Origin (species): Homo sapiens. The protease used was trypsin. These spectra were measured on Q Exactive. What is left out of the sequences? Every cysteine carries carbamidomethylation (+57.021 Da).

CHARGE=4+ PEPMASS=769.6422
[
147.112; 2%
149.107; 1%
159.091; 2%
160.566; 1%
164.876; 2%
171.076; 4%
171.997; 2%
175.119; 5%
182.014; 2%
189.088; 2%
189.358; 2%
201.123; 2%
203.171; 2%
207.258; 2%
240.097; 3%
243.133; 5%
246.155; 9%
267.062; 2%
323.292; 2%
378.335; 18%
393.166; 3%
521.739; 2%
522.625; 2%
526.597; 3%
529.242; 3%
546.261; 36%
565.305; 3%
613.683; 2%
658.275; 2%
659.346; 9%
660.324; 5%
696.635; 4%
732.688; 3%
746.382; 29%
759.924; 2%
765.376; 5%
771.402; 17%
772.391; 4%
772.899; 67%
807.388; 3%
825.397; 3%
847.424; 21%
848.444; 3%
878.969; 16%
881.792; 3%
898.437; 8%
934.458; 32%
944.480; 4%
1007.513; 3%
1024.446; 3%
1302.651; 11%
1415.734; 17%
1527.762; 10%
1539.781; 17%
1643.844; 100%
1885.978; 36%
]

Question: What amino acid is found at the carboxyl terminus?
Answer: Arginine (R)

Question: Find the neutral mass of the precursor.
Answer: Using (m/z − 1.00728) × 4, the mass is 3074.540 Da.

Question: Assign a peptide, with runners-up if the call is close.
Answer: SPLGPRHETAQQLEVLEQQSTSLGQDAR
Certainty: very strong

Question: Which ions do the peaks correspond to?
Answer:
  171.076 int(ST-H2O)
  175.119 y1
  189.088 int(ST)
  201.123 int(SL)
  243.133 int(LE)
  246.155 y2
  546.261 y5
  659.346 y6
  746.382 y7
  765.376 precursor-NH3(4+)
  772.899 b14(2+)
  847.424 y8
  878.969 b16(2+)
  934.458 y9
  1007.513 b18(2+)
  1302.651 b12
  1415.734 b13
  1527.762 b14-NH3
  1643.844 b15
  1885.978 b17

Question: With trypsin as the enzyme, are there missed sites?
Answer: The sequence shows 1: after R6.

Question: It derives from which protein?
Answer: Laminin subunit alpha-5 (LAMA5, O15230), residues 2221 to 2248.